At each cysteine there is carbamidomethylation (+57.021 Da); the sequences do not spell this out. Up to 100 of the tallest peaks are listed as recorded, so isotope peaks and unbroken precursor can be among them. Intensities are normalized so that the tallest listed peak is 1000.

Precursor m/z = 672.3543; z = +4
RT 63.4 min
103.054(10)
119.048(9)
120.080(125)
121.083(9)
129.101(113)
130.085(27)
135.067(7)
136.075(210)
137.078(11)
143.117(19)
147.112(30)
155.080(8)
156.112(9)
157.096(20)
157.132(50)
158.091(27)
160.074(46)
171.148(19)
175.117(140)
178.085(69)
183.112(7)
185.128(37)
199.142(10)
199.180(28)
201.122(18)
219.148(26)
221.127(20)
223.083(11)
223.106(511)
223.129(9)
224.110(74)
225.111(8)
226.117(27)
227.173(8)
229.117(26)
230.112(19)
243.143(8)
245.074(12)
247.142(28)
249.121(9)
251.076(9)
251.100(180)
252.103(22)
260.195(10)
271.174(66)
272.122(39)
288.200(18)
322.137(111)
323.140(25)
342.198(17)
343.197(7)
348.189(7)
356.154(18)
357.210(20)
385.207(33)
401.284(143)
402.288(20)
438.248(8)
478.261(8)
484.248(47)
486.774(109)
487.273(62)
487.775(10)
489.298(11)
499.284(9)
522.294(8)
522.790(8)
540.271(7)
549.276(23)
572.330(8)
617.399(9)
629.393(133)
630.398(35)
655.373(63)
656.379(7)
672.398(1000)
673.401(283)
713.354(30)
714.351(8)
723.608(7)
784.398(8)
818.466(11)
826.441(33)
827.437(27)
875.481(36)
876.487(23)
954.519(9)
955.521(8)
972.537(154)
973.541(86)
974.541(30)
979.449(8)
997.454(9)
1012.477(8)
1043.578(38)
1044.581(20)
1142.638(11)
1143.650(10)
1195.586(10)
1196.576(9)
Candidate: SYALLDENKYTFVVAPGSNKTQIK (prob. 0.90)
Mods: none; Calculated monoisotopic mass: 2685.4014 Da; Precursor mass error: -4.9 ppm; Matched intensity: 51%; Protein: Large ribosomal subunit protein uL23 (rplW, Q9L0D8); Protein positions: 59-82; Taxon: Streptomyces coelicolor; Order taken from the database: S1-Y2, L4-V13, S18-N19, T21-Q22
Peaks accounted for: Imm-F at 120.08; Imm-F 13C at 121.08; y1-H2O at 129.10; y1-NH3 at 130.09; Imm-Y at 136.08; Imm-Y 13C at 137.08; y1 at 147.11; internal PG at 155.08; internal AL-CO at 157.13; internal VV-CO at 171.15; internal AL at 185.13; internal VV at 199.14; internal LL-CO at 199.18; internal LD-CO at 201.12; internal FV-CO at 219.15; internal TF-CO at 221.13; a2 at 223.11; a2 13C at 224.11; a2 13C2 at 225.11; internal APG at 226.12; internal LL at 227.17; internal LD at 229.12; internal TQ at 230.11; internal NK at 243.14; internal DE at 245.07; internal FV at 247.14; internal TF at 249.12; b2 at 251.10; b2 13C at 252.10; y2 at 260.20; b3 at 322.14; b3 13C at 323.14; internal LLD at 342.20; internal TQI at 343.20; internal YAL at 348.19; internal PGSN at 356.15; y8++ at 438.25; y9-NH3++ at 478.26; internal PGSNK at 484.25; y9++ at 486.77; y9++ 13C at 487.27; y9++ 13C2 at 487.78; y4 at 489.30; y10++ at 522.29; y10++ 13C at 522.79; y5 at 617.40; y7 at 818.47; y8 at 875.48; y8 13C at 876.49; y9-H2O at 954.52; y9-H2O 13C at 955.52; y9 at 972.54; y9 13C at 973.54; y9 13C2 at 974.54; y10 at 1043.58; y10 13C at 1044.58; y11 at 1142.64; y11 13C at 1143.65

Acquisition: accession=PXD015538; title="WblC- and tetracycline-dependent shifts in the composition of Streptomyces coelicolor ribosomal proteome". Organism(s): Streptomyces coelicolor A3(2). The study tests whether the antibiotic-responsive transcription factor WblC (WhiB7) changes the protein composition of ribosomes during tetracycline stress in Streptomyces coelicolor. 70S ribosome fractions from untreated wild type, tetracycline-treated wild type and tetracycline-treated ΔwblC cells were compared by label-free quantitative proteomics. Conditions of this sample: strain: A3(2); material: 70S ribosome fraction; genotype: wild type; treatment: untreated. Proteins were subjected to digestion with trypsin. These are HCD spectra acquired on Q Exactive.